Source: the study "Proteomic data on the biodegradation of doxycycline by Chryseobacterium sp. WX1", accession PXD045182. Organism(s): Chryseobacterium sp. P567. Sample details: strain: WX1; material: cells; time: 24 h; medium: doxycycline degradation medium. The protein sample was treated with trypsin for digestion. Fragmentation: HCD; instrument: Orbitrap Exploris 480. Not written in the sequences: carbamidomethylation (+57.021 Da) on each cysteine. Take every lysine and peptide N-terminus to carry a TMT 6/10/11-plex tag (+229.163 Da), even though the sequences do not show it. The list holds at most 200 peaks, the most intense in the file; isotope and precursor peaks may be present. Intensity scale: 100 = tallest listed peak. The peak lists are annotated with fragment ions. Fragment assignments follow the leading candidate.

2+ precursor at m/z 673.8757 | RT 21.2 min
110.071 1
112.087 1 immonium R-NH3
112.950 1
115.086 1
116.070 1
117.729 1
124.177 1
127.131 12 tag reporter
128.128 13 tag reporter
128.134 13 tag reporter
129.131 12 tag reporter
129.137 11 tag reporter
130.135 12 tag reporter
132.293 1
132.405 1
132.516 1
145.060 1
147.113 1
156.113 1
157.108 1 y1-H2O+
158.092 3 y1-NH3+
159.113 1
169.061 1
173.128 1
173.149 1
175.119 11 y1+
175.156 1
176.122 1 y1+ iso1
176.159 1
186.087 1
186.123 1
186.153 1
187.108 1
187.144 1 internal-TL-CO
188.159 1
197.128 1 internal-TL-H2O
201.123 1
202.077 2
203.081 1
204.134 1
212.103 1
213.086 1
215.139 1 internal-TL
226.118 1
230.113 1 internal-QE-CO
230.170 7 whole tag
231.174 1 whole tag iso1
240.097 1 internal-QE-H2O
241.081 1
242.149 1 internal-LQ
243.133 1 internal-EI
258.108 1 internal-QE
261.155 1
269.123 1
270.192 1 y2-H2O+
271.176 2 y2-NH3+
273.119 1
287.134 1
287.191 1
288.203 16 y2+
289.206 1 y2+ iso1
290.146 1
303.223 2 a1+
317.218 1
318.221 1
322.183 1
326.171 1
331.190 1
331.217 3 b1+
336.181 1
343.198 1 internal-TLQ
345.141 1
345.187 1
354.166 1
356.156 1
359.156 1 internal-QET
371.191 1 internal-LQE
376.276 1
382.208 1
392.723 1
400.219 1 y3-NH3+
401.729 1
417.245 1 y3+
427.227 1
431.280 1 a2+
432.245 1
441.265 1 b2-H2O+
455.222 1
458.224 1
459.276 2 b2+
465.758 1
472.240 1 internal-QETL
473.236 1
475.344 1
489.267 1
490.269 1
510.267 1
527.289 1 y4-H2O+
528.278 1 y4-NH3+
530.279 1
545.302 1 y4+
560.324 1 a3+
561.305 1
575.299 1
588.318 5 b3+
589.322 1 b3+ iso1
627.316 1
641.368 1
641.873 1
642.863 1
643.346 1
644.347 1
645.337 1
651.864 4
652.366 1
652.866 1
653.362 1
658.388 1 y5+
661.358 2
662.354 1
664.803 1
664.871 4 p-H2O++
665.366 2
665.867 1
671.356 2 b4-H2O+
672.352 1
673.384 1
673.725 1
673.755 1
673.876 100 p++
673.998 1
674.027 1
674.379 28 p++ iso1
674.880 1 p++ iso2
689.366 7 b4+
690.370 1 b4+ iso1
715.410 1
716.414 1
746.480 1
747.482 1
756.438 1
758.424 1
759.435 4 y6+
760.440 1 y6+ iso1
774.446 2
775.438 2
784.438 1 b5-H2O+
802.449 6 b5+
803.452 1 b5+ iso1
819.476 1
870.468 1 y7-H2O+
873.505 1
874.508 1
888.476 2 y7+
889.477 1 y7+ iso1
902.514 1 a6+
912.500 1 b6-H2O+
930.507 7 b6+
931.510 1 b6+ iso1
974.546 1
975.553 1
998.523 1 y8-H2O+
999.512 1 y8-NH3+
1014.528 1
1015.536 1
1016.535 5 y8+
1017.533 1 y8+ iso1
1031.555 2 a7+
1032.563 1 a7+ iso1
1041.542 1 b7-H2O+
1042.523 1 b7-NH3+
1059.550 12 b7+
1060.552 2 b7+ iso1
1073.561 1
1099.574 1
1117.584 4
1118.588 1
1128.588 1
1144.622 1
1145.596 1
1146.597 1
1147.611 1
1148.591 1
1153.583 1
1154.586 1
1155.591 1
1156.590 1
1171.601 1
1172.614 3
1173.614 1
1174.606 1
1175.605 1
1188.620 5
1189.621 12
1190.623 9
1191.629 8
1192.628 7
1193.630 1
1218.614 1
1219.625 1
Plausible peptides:
  TQETLQEIR, probability 0.99
Modified residues: only the fixed ones
Molecular formula: C54[13C]4H100N15[15N]O20
Precursor mass error: -2.7 ppm
Matched intensity: 73%
Bond coverage: 8 of 8
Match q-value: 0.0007
Observed mass: 1345.737 Da
Order not fixed by the main ion series: none